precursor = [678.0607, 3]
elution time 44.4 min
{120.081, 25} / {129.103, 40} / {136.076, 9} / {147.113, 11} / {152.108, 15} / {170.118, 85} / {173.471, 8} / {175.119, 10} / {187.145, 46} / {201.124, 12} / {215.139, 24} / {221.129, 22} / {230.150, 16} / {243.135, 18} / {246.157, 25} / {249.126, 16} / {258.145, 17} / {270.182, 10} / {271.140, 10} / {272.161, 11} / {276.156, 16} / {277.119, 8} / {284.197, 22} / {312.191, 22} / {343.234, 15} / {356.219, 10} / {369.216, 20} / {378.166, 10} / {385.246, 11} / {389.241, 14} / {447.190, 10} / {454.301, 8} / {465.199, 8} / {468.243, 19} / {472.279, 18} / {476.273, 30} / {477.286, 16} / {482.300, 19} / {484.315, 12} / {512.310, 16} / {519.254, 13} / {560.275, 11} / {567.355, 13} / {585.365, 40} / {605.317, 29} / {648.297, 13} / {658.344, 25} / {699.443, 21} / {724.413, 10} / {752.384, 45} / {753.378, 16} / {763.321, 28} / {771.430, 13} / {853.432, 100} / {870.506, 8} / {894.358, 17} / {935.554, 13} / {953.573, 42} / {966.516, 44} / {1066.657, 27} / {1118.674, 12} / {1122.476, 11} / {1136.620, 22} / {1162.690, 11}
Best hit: TKLELPK[hydroxyisobutyryl]GLITFESLEK
Conf.: 0.90
Modified residues: hydroxyisobutyrylation on K7; Intensity explained: 68%; Bonds covered: 14 of 16; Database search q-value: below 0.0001; Protein match: Plasminogen receptor (KT) (Plgrkt, Q9D3P8); Protein positions: 119-135; Species: Mus musculus; Precursor neutral mass: 2031.160 Da; Order not fixed by the main ion series: T1-K2, P6-K7
Marked peaks: y1+ (147.113), y2+ (276.156), y3+ (389.241), y4+ (476.273), y5+ (605.317), y6+ (752.384), y7+ (853.432), y8+ (966.516), y10+ (1136.620), y12++ (724.413), b2+ (230.150), b3+ (343.234), b4+ (472.279), b5+ (585.365), b8+ (953.573), b8++ (477.286), b9+ (1066.657), y1-H2O+ (129.103), y2-H2O+ (258.145), b5-H2O+ (567.355), b8-H2O+ (935.554), b15-NH3++ (870.506), internal IT-CO (187.145), internal SL (201.124), internal IT (215.139), internal TF-CO (221.129), internal LE (243.135), internal TF (249.126), internal K[hydroxyisobutyryl]G (272.161), internal FE (277.119), internal GLI (284.197), internal PK[hydroxyisobutyryl] (312.191), internal LEL (356.219), internal PK[hydroxyisobutyryl]G (369.216), internal TFE (378.166), internal K[hydroxyisobutyryl]GL (385.246), internal TFES (465.199), internal LPK[hydroxyisobutyryl]G (482.300), internal KLEL (484.315), imm F (120.081)

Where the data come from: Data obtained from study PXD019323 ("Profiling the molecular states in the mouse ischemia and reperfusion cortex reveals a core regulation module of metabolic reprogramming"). The analysed material came from Mus musculus. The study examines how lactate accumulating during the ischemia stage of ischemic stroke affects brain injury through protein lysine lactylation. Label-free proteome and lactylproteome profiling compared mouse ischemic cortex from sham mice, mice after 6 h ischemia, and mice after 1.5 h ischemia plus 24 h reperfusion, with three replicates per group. Proteins were subjected to digestion with trypsin. How were the spectra acquired? On Q Exactive Plus, using HCD.